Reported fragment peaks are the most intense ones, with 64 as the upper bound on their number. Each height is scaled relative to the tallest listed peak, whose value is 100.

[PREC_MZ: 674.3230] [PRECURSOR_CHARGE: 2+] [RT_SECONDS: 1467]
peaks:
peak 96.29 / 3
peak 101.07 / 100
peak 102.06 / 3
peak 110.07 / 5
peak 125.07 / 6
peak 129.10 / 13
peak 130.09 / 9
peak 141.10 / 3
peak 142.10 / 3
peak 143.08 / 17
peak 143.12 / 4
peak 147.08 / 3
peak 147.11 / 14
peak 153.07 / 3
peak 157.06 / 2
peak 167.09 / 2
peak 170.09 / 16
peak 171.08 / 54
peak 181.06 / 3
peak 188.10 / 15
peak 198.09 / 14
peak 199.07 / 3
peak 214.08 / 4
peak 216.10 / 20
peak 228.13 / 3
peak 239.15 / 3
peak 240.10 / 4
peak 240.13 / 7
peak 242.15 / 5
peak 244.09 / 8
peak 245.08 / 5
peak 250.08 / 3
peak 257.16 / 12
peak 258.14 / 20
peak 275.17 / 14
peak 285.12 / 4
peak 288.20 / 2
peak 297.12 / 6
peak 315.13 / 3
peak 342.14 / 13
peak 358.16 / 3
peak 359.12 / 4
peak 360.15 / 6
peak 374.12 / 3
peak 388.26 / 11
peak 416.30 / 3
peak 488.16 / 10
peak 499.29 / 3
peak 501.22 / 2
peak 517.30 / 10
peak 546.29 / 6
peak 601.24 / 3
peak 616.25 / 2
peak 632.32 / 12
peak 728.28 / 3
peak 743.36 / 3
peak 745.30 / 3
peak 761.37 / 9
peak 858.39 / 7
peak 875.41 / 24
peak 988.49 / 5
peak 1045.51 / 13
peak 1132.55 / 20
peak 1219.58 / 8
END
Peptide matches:
- (+57.02)-ASSGLNEDEIQK	fairly confident, 85%
- none of these	doubtful, 15%
Chemical formula: C54H90N16O24
Monoisotopic mass: 1346.6314 Da
Cleavages seen: 11 of 11
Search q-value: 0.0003
Source protein: Chaperone protein DnaK (dnaK, P0A6Z0)
Location: 503-514
Peak annotations:
  147.11 y1
  275.17 y2
  388.26 y3
  517.30 y4
  632.32 y5
  761.37 y6
  875.41 y7
  988.49 y8
  1045.51 y9
  1132.55 y10
  1219.58 y11
  216.10 b2
  360.15 b4
  129.10 y1-H2O
  130.09 y1-NH3
  257.16 y2-H2O
  258.14 y2-NH3
  499.29 y4-H2O
  743.36 y6-H2O
  858.39 y7-NH3
  198.09 b2-H2O
  285.12 b3-H2O
  342.14 b4-H2O
  101.07 a1
  188.10 a2
  228.13 int. LN
  242.15 int. IQ
  244.09 int. NE
  245.08 int. ED
  358.16 int. DEI
  359.12 int. NED
  374.12 int. EDE
  488.16 int. NEDE
  102.06 imm(E)

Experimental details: The sample originates from Escherichia coli. Proteolysis was carried out with trypsin. MS/MS on Q Exactive, fragmentation by HCD.